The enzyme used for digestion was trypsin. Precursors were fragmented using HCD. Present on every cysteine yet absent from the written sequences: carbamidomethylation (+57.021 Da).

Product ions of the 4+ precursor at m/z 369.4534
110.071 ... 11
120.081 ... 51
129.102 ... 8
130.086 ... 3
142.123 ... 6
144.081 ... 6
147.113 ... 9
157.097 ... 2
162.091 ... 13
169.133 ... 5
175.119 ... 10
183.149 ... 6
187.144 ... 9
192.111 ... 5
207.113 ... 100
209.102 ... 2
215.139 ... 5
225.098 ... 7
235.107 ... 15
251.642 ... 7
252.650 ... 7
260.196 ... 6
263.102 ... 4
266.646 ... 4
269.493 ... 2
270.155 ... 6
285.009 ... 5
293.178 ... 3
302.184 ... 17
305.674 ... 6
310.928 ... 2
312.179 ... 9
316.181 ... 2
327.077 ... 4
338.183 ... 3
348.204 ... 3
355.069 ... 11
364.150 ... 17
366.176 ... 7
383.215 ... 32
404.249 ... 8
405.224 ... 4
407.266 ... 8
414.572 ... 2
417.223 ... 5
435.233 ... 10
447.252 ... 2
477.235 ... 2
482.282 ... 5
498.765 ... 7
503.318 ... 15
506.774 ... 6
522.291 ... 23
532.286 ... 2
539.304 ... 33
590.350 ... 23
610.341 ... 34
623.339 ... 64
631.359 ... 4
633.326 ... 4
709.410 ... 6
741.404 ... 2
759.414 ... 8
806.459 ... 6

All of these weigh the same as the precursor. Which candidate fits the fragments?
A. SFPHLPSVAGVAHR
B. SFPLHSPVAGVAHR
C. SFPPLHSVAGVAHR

B

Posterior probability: 0.99
Fragment ions:
a2	207.113
imm F	120.081
y6	610.341
y5	539.304
y3	383.215
b2	235.107
imm H	110.071
y1	175.119
int. PLHS	435.233
y2	312.179
int. GV-CO	129.102
int. HS	225.098
y6++	305.674
y5++	270.155
y10-H2O++	506.774
y8	806.459
y7	709.410
y4	482.282
y3++	192.111
int. PLHSPV	631.359
int. PLH	348.204
int. LHS	338.183
y9++	447.252
y12++++	310.928
int. PLHSP	532.286
int. GV	157.097
int. AH	209.102
y8+++	269.493